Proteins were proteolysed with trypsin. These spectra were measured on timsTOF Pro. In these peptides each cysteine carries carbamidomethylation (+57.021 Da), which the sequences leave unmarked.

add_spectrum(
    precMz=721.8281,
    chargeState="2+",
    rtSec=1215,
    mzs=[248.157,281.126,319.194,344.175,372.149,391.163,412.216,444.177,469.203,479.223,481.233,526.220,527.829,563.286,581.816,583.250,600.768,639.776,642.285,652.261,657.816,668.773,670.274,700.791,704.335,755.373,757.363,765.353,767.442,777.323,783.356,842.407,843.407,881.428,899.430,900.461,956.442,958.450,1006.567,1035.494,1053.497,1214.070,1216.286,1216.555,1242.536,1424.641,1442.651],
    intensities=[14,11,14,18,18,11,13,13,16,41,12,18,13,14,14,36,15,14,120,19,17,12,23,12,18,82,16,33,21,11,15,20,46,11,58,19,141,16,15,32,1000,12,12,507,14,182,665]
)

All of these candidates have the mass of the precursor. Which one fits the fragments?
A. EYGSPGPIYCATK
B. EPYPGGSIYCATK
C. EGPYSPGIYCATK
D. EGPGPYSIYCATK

B (EPYPGGSIYCATK). Matching the b and y ions to the spectrum gives 5 for A, 10 for B, 5 for C and 6 for D.

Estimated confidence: near certain, 99%
Assignments: 1053.497 -> y10; 1442.651 -> prec; 1216.555 -> y11; 956.442 -> y9; 642.285 -> y5; 755.373 -> y6; 899.430 -> y8; 479.223 -> y4; 583.250 -> b6-H2O; 1035.494 -> y10-H2O; 670.274 -> b7-H2O; 842.407 -> y7; 526.220 -> b5-H2O; 372.149 -> b3-H2O; 469.203 -> b4-H2O; 783.356 -> b8-H2O; 248.157 -> y2; 319.194 -> y3; 412.216 -> internal PGGSI